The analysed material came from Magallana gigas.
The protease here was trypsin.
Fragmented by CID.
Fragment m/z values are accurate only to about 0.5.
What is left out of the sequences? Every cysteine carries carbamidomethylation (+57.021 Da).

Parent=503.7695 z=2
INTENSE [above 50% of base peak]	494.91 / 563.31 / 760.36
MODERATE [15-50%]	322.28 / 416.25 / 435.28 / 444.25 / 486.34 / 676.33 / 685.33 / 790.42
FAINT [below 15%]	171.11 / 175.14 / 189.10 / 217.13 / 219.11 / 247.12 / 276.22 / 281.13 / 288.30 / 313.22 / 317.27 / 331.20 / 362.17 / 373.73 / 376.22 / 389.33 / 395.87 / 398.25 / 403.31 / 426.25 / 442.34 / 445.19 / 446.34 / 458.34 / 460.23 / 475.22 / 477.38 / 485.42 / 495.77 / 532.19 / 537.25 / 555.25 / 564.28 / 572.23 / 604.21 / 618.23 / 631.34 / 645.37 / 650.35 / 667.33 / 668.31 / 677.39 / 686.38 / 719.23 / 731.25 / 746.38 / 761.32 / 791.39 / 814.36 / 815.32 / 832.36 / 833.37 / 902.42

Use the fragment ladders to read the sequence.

Precursor at m/z 503.7695 and 2+, hence neutral mass 1005.524 Da.

y ladder, read from the C-terminal end, beginning with water plus a proton (19.018):
y1 175.14: +156.12 = R
y2 322.28: +147.14 = F
y3 435.28: +113.00 = L/I
y4 563.31: +128.03 = K/Q
y5 676.33: +113.02 = L/I
y6 790.42: +114.09 = N
Subtract the last y ion from the whole peptide (MH+): 216.11 = a gap that fits D + T, or E + S (order open)

Series: b; read from: N-terminus; start: a proton (1.007):
b2 217.13: +216.12 = a gap that fits D + T, or E + S (order open)
b3 331.20: +114.07 = N
b4 444.25: +113.05 = L/I
b5 572.23: +127.98 = K/Q
b6 685.33: +113.10 = L/I
b7 832.36: +147.03 = F
Interval from the last b ion to the full peptide (MH+ less H2O): 156.16 = R

Together the steps give [216.12 Da]NL(K/Q)LFR, with each open stretch written as its mass. Mass does not tell L from I, so L stands for either.

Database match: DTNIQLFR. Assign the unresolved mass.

DT weighs 216.075, for the gap of 216.12.
Total: 1005.524 Da calculated, 1005.524 Da from the precursor.

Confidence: confident, 99%
Fragment annotation:
- y1, 175.14
- a2, 189.10
- b2, 217.13
- b3-18, 313.22
- y2, 322.28
- b3, 331.20
- y6(2+), 395.87
- a4, 416.25
- b4-18, 426.25
- y3, 435.28
- b4, 444.25
- b4+i, 445.19
- y7(2+), 446.34
- parent-18(2+), 494.91
- b5-17, 555.25
- y4, 563.31
- y4+i, 564.28
- b5, 572.23
- b6-18, 667.33
- b6-17, 668.31
- y5, 676.33
- y5+i, 677.39
- b6, 685.33
- b6+i, 686.38
- y6, 790.42
- y6+i, 791.39
- b7-18, 814.36
- b7-17, 815.32
- b7, 832.36
- b7+i, 833.37